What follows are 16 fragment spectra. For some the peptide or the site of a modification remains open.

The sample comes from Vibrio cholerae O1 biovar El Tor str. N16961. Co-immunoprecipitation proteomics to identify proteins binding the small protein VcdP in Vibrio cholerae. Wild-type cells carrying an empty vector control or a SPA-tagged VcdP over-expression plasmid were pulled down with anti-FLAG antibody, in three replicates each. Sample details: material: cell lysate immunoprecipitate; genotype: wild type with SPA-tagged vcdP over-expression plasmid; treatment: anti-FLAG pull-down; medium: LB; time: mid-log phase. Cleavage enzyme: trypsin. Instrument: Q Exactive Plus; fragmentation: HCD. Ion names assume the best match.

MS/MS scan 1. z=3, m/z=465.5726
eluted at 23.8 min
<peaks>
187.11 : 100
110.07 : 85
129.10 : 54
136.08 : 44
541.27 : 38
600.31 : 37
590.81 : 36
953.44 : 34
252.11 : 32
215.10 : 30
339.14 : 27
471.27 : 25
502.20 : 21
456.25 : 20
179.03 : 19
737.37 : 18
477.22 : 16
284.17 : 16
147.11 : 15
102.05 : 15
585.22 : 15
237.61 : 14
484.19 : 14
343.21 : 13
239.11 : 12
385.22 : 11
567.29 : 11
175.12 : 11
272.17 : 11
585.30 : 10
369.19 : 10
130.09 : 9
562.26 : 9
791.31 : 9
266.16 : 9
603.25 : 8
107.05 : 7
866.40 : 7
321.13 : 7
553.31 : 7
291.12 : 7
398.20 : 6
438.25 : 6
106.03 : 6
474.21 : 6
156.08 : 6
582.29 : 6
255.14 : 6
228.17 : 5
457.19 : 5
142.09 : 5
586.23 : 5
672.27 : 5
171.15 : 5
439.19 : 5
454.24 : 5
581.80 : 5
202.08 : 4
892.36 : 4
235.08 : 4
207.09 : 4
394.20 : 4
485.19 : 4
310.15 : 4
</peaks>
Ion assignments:
mz,ion
102.05,immonium E
110.07,immonium H
175.12,y1
187.11,a2
215.10,b2
228.17,internal VK
255.14,y2-17
272.17,y2
343.21,y3
369.19,y6^2+
394.20,y10^3+
398.20,b7^2+
454.24,y4-17
471.27,y4
477.22,y8^2+
541.27,y9^2+
581.80,y10-18^2+
582.29,y5-18
590.81,y10^2+
600.31,y5
737.37,y6
866.40,y7
953.44,y8
Suggested sequence: DVVKSEHEQAPR, probability 0.99
Mods: none
Intensity explained: 52%
Backbone bonds with an ion: 10 of 11
Protein: Heat shock protein HslJ (VC_1663, Q9KRH9)
Organism: Vibrio cholerae

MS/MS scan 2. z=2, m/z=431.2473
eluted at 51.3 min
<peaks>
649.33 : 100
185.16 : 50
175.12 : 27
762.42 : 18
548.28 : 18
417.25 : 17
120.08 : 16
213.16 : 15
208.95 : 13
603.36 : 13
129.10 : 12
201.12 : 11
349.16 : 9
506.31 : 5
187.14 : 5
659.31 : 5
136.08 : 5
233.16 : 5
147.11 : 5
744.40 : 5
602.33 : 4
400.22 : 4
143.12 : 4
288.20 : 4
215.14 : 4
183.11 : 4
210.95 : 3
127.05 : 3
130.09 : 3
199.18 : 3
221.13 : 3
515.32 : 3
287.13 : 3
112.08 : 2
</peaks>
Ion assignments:
mz,ion
175.12,y1
185.16,a2
187.14,internal LT-28
213.16,b2
215.14,internal LT
287.13,y2-17
400.22,y3-17
417.25,y3
548.28,y4
649.33,y5
744.40,y6-18
762.42,y6
Suggested sequence: VLTMLER, probability 0.99
Mods: none
Intensity explained: 66%
Backbone bonds with an ion: 5 of 6
Protein: Chaperone protein HtpG (htpG, P22359)
Organism: Vibrio cholerae

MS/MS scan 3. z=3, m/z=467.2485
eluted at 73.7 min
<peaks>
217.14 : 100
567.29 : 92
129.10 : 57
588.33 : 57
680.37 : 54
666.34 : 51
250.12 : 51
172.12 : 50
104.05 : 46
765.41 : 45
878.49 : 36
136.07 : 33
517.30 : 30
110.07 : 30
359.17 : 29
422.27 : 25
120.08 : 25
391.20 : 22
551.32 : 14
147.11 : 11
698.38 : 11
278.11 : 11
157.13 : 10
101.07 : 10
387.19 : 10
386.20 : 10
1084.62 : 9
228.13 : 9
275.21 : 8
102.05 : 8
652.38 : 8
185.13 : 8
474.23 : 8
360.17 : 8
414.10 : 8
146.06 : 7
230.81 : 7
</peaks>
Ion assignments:
mz,ion
102.05,immonium E
104.05,immonium M
120.08,immonium F
129.10,y1-18
136.07,immonium Y
147.11,y1
217.14,a2
228.13,internal IN
250.12,internal NY-28
275.21,y2
278.11,internal NY
359.17,b3
391.20,internal INY
422.27,y3
551.32,y4
666.34,y5
765.41,y6
878.49,y7
Suggested sequence: MINYLVDEFKK, probability 0.99
Mods: none
Intensity explained: 58%
Backbone bonds with an ion: 8 of 10
Protein: Chaperone protein DnaK (dnaK, O34241)
Organism: Vibrio cholerae

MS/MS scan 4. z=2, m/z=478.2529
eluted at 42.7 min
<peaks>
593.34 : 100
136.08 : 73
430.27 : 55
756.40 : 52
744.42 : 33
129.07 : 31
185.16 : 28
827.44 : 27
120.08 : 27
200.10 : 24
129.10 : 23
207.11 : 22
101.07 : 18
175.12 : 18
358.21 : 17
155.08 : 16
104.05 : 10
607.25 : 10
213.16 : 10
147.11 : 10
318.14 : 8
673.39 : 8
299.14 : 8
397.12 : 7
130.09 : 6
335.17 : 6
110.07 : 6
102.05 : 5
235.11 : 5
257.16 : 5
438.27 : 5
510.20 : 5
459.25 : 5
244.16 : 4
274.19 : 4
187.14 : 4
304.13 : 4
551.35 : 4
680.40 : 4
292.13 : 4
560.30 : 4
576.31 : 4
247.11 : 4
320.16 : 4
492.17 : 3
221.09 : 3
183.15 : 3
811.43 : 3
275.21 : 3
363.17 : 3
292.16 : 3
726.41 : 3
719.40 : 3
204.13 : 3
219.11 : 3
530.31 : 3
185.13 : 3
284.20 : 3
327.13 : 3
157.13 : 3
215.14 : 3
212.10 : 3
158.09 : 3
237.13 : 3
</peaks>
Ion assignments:
mz,ion
101.07,a2
129.07,b2
136.08,immonium Y
158.09,y1-17
175.12,y1
200.10,b3
207.11,internal AY-28
221.09,internal YG
235.11,internal AY
257.16,y2-17
274.19,y2
299.14,internal YY-28
320.16,internal YGV
327.13,internal YY
335.17,a4
363.17,b4
430.27,y4
576.31,y5-17
593.34,y5
756.40,y6
827.44,y7
Suggested sequence: GAAYYGVVR, probability 0.99
Mods: none
Intensity explained: 59%
Backbone bonds with an ion: 6 of 8
Protein: DnaK-related protein (VC_1374, Q9KS85)
Organism: Vibrio cholerae

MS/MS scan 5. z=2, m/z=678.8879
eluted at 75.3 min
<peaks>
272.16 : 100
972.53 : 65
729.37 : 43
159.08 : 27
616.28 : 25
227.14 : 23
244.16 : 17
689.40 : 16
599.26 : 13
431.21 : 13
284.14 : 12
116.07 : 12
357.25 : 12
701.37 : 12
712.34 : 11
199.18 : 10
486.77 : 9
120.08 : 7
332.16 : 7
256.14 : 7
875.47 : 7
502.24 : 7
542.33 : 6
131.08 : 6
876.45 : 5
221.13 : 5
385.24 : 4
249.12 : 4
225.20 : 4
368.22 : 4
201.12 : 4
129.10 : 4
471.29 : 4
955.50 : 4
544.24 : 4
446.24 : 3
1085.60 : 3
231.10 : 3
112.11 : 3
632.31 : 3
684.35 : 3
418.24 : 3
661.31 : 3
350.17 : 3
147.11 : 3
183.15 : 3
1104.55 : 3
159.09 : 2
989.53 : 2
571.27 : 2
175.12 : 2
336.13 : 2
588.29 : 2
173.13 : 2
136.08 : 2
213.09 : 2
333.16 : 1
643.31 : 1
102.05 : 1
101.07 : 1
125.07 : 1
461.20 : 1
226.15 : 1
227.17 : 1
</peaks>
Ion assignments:
mz,ion
120.08,immonium F
129.10,y1-18
131.08,a2
147.11,y1
159.08,b2
159.09,immonium W
199.18,internal LI-28
226.15,y2-18
227.14,y2-17
227.17,internal LI
244.16,y2
256.14,internal PW-28
272.16,b3
284.14,internal PW
333.16,internal FAN
357.25,y3
385.24,b4
431.21,internal PWF
446.24,internal FANI
471.29,y4
486.77,y8^2+
502.24,internal PWFA
542.33,y5
616.28,internal PWFAN
689.40,y6
729.37,internal PWFANI
875.47,y7
955.50,y8-17
972.53,y8
Suggested sequence: SALIPWFANIPK, probability 0.99
Mods: none
Intensity explained: 77%
Backbone bonds with an ion: 10 of 11
Protein: lipopolysaccharide heptosyltransferase II (VC_0236, Q9KVB0)
Organism: Vibrio cholerae

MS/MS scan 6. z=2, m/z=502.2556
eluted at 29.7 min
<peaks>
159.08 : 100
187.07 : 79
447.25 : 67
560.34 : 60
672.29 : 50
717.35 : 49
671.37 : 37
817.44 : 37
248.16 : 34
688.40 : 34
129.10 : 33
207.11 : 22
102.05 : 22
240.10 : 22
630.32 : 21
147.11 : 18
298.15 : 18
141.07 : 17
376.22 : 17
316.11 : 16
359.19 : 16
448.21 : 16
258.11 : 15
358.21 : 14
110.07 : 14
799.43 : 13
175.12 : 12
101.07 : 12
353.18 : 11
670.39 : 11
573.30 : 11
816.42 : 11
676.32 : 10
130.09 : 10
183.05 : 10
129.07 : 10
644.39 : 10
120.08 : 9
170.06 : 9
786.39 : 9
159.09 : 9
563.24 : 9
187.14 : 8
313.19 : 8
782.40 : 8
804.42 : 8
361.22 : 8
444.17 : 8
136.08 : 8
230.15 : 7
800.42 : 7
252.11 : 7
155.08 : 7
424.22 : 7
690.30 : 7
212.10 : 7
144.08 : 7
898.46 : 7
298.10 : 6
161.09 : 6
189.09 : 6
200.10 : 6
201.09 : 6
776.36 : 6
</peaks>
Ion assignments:
mz,ion
101.07,immonium Q
102.05,immonium E
129.10,y1-18
130.09,y1-17
147.11,y1
159.08,a2
187.07,b2
200.10,internal AQ
201.09,internal AE
230.15,y2-18
240.10,internal EQ-18
248.16,y2
258.11,internal EQ
298.10,b3-18
313.19,internal QLA
316.11,b3
358.21,y3-18
359.19,y3-17
376.22,y3
444.17,b4
447.25,y4
560.34,y5
670.39,y6-18
671.37,y6-17
688.40,y6
799.43,y7-18
800.42,y7-17
817.44,y7
Suggested sequence: DAEQLAQTK, probability 0.99
Mods: none
Intensity explained: 62%
Backbone bonds with an ion: 7 of 8
Protein: Protein translocase subunit SecD (secD, Q9KTY7)
Organism: Vibrio cholerae

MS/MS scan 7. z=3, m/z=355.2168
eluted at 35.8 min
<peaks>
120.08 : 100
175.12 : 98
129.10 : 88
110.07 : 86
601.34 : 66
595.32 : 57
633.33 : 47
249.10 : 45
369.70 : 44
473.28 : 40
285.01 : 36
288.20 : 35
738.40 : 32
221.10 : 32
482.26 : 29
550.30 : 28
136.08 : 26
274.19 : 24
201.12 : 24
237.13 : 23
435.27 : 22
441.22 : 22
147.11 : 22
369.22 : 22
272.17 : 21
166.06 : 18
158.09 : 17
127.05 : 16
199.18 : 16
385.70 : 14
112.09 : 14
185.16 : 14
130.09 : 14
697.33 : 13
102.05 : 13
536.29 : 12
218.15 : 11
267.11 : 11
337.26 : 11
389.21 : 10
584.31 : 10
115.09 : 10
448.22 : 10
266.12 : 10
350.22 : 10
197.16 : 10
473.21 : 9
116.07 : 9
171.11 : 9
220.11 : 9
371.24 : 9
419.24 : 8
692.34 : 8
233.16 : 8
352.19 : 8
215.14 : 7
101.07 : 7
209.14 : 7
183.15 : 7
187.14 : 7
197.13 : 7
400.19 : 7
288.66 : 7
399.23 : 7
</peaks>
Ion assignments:
mz,ion
101.07,immonium Q
110.07,immonium H
112.09,immonium R-17
158.09,y1-17
175.12,y1
199.18,a2
350.22,internal LVH
369.70,y6^2+
399.23,y3-17
419.24,y7^2+
473.28,y4
584.31,y5-17
601.34,y5
738.40,y6
Suggested sequence: ILVHQGLQR, probability 0.98
Mods: none
Intensity explained: 31%
Backbone bonds with an ion: 5 of 8
Protein: Single-stranded-DNA-specific exonuclease RecJ (VC_2417, Q9KPF1)
Organism: Vibrio cholerae

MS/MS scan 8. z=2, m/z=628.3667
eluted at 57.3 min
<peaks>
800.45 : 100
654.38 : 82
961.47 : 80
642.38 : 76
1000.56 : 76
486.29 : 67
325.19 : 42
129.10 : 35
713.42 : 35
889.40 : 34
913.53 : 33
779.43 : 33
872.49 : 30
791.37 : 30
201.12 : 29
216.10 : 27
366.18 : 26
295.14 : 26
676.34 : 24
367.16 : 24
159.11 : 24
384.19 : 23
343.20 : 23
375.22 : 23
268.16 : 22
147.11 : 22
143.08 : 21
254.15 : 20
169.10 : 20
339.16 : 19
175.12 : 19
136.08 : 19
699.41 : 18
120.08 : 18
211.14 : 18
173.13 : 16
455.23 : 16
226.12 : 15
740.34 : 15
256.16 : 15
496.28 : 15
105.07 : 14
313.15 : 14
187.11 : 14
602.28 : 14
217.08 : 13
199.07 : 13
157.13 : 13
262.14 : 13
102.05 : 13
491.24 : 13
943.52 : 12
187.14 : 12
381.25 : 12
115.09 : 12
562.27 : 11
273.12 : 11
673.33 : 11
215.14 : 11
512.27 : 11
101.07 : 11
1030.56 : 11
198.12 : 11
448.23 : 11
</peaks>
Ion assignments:
mz,ion
115.09,a2
129.10,y1-18
143.08,b2
147.11,y1
256.16,b3
262.14,y2
268.16,internal PAV
325.19,b4-18
343.20,b4
375.22,y3
381.25,internal PAVI
496.28,internal PAVID
642.38,y6
713.42,y7
800.45,y8
913.53,y9
1000.56,y10
Suggested sequence: AAISLSAPAVIDK, probability 0.99
Mods: none
Intensity explained: 36%
Backbone bonds with an ion: 9 of 12
Protein: Periplasmic protein (VC_A0167, Q9KMZ9)
Organism: Vibrio cholerae

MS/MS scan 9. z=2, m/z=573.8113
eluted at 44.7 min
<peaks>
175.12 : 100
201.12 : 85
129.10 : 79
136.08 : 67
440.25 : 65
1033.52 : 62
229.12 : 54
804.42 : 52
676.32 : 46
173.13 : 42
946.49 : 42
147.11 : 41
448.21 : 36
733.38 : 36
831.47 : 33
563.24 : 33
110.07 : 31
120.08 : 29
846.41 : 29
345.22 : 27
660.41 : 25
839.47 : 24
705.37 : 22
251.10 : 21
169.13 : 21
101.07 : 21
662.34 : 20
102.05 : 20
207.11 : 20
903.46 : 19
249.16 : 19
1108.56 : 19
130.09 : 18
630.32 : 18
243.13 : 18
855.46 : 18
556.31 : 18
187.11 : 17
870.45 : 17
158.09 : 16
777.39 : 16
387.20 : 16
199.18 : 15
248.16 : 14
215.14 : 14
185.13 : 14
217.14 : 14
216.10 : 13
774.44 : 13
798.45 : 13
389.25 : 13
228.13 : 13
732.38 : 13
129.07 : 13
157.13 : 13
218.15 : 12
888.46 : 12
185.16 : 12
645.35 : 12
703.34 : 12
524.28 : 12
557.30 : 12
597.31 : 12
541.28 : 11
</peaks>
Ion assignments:
mz,ion
158.09,y1-17
173.13,a2
175.12,y1
201.12,b2
389.25,y3
660.41,y6
774.44,y7
831.47,y8
946.49,y9
1033.52,y10
Suggested sequence: ISDGNGTLTLR, probability 0.99
Mods: none
Intensity explained: 25%
Backbone bonds with an ion: 7 of 10
Protein: ATP-dependent DNA helicase RecG (VC_2711, Q9KNM1)
Organism: Vibrio cholerae

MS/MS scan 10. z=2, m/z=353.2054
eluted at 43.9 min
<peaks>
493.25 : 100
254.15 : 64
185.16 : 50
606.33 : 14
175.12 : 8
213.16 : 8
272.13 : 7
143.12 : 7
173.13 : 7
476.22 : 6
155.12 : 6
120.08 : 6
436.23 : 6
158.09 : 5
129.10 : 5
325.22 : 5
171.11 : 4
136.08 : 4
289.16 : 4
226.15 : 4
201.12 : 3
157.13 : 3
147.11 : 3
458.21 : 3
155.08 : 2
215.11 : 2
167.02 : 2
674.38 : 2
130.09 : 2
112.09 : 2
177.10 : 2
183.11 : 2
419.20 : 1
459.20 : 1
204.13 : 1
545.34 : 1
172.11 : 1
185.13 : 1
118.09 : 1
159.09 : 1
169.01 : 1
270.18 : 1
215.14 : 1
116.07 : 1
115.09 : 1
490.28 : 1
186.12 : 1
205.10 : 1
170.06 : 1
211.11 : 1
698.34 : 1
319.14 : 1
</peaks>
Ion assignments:
mz,ion
112.09,immonium R-17
120.08,immonium F
143.12,internal IG-28
158.09,y1-17
171.11,internal IG
175.12,y1
177.10,internal GF-28
185.16,a2
205.10,internal GF
213.16,b2
215.11,y2-17
270.18,b3
272.13,y3-17
289.16,y3
319.14,internal GFGG
419.20,y4-17
436.23,y4
476.22,y5-17
493.25,y5
606.33,y6
Suggested sequence: VIGFGGR, probability 0.99
Mods: none
Intensity explained: 64%
Backbone bonds with an ion: 5 of 6
Protein: DNA primase (dnaG, A0A395TVC9)
Organism: Vibrio cholerae

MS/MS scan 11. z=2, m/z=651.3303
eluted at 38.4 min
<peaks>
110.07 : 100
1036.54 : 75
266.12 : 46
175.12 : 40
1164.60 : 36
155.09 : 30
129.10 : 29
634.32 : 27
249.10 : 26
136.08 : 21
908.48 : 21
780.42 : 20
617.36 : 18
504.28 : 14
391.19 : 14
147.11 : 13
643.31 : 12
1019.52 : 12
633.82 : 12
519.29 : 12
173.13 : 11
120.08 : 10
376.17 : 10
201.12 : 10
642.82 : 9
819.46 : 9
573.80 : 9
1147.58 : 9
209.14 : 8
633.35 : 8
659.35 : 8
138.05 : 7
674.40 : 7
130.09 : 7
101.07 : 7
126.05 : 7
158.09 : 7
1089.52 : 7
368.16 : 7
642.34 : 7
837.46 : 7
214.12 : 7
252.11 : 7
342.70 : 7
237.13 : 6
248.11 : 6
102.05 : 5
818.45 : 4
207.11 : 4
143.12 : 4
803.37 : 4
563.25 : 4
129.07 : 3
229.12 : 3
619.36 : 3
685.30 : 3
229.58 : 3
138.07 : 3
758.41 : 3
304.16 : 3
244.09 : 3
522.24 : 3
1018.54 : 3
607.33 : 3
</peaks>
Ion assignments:
mz,ion
101.07,immonium Q
102.05,immonium E
110.07,immonium H
136.08,immonium Y
158.09,y1-17
173.13,internal LS-28
175.12,y1
201.12,internal LS
248.11,b2-18
249.10,b2-17
266.12,b2
304.16,y2
376.17,b3-18
391.19,y3
504.28,y4
522.24,b4
573.80,y9-18^2+
617.36,y5
642.82,p-17^2+
685.30,b5
780.42,y6
908.48,y7
1018.54,y8-18
1019.52,y8-17
1036.54,y8
1147.58,y9-17
1164.60,y9
Suggested sequence: HQQQYLLSER, probability 0.99
Mods: none
Intensity explained: 64%
Backbone bonds with an ion: 9 of 9
Protein: Lipoprotein (VC_0132, Q9KVL0)
Organism: Vibrio cholerae

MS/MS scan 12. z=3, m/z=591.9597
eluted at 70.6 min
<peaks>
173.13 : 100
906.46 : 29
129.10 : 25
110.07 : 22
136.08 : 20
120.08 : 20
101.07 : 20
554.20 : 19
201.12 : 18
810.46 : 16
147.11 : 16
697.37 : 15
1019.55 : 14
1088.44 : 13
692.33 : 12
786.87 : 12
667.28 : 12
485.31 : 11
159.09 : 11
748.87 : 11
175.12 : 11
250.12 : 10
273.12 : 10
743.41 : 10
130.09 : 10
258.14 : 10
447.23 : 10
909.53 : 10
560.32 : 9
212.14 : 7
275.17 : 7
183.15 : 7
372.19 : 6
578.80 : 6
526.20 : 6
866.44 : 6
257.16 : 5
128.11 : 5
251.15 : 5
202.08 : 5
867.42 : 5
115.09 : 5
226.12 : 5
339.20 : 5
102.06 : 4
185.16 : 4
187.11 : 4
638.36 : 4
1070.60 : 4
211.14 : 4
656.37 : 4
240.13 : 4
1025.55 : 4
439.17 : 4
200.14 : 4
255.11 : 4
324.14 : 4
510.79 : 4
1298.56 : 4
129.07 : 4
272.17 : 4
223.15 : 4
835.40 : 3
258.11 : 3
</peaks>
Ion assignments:
mz,ion
101.07,immonium Q
110.07,immonium H
129.10,y1-18
130.09,y1-17
136.08,immonium Y
147.11,y1
159.09,immonium W
173.13,a2
183.15,internal PI-28
201.12,b2
211.14,internal PI
223.15,internal HI-28
251.15,internal HI
257.16,y2-18
258.14,y2-17
275.17,y2
324.14,internal WH
339.20,internal PIQ
439.17,internal DWH
485.31,y4
554.20,internal DDWH
578.80,y10^2+
656.37,y6
743.41,y7
786.87,y13^2+
906.46,y8
1019.55,y9
Suggested sequence: SLDDWHIYSGNPIQK at M+1, probability 0.90
Mods: none
Intensity explained: 60%
Backbone bonds with an ion: 9 of 14

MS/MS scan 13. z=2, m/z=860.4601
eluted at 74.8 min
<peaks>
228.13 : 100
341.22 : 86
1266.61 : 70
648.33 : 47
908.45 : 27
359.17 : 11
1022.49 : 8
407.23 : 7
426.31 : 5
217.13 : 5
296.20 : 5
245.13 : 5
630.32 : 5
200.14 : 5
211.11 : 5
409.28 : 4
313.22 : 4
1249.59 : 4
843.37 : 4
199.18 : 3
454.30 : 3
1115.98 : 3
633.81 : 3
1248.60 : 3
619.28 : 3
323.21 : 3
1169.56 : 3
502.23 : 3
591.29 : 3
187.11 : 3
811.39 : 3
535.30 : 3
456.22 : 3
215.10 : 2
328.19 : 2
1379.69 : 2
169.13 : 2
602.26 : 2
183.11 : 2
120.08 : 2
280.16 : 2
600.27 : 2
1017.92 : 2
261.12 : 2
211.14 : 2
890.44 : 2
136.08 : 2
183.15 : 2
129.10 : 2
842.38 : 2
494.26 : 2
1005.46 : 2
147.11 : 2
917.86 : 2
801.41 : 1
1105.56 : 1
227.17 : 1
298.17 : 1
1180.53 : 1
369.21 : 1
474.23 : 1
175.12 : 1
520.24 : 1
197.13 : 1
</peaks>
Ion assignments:
mz,ion
120.08,immonium F
129.10,y1-18
136.08,immonium Y
147.11,y1
183.15,internal IP-28
199.18,internal LI-28
200.14,a2
211.11,b2-17
211.14,internal IP
217.13,internal PF-28
227.17,internal LI
228.13,b2
245.13,internal PF
261.12,internal PY
313.22,a3
323.21,b3-18
341.22,b3
359.17,internal PFN
407.23,y3
426.31,a4
454.30,b4
456.22,internal PFNP
494.26,y4
502.23,internal PYPGS
619.28,internal PFNPY
630.32,y6-18
633.81,y11^2+
648.33,y6
811.39,y7
890.44,y8-18
908.45,y8
1005.46,y9-17
1022.49,y9
1169.56,y10
1248.60,y11-18
1249.59,y11-17
1266.61,y11
1379.69,y12
Suggested sequence: INLIPFNPYPGSPYK, probability 0.99
Mods: none
Intensity explained: 89%
Backbone bonds with an ion: 11 of 14
Protein: Dual-specificity RNA methyltransferase RlmN (rlmN, Q9KTX3)
Organism: Vibrio cholerae

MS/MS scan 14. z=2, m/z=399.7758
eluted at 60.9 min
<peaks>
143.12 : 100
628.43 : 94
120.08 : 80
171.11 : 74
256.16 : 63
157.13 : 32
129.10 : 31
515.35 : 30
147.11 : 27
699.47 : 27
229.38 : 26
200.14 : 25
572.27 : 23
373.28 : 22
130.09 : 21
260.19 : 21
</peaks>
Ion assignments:
mz,ion
129.10,y1-18
130.09,y1-17
143.12,a2
147.11,y1
171.11,b2
256.16,internal AIA
260.19,y2
373.28,y3
515.35,y5
628.43,y6
699.47,y7
Suggested sequence: VAIAALLK, probability 0.99
Mods: none
Intensity explained: 73%
Backbone bonds with an ion: 6 of 7
Protein: Small ribosomal subunit protein uS8 (rpsH, Q9KNZ8)
Organism: Vibrio cholerae

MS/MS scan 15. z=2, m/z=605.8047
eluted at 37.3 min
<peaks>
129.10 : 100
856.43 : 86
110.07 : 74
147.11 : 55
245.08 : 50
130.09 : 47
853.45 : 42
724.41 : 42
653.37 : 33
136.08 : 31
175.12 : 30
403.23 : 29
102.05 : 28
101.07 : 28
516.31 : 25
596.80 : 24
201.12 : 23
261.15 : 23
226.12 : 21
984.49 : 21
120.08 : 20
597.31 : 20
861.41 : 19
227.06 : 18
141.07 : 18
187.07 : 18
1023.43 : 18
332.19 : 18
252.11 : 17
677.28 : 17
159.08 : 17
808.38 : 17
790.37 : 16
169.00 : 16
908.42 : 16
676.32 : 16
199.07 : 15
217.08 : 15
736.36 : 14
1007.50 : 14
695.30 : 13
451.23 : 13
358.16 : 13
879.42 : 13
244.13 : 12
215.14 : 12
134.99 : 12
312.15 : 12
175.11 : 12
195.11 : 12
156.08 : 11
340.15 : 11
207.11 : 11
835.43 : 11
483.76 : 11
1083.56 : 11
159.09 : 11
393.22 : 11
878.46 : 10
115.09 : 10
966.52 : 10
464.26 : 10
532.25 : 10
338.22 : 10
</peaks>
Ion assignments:
mz,ion
102.05,a1
110.07,immonium H
129.10,y1-18
130.09,y1-17
147.11,y1
217.08,a2
227.06,b2-18
244.13,y2-17
245.08,b2
261.15,y2
332.19,y3
340.15,b3-18
358.16,b3
393.22,internal AHLA
403.23,y4
451.23,internal IEAH
516.31,y5
596.80,p-18^2+
653.37,y6
677.28,b6-18
695.30,b6
724.41,y7
790.37,b7-18
808.38,b7
835.43,y8-18
853.45,y8
861.41,b8-18
879.42,b8
Suggested sequence: EDIEAHLAANK, probability 0.99
Mods: none
Intensity explained: 55%
Backbone bonds with an ion: 9 of 10
Protein: Dihydrolipoyllysine-residue succinyltransferase component of 2-oxoglutarate dehydrogenase complex (VC_2086, Q9KQB4)
Organism: Vibrio cholerae

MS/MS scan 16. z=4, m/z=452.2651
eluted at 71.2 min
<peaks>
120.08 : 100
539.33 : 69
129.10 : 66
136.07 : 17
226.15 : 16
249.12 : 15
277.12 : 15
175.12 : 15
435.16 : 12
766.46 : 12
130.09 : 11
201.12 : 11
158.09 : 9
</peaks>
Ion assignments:
mz,ion
120.08,immonium F
158.09,y1-17
175.12,y1
226.15,internal PK
249.12,a2
277.12,b2
539.33,y5
Suggested sequence: FEVGSRPVVAPKPAPVR, probability 0.60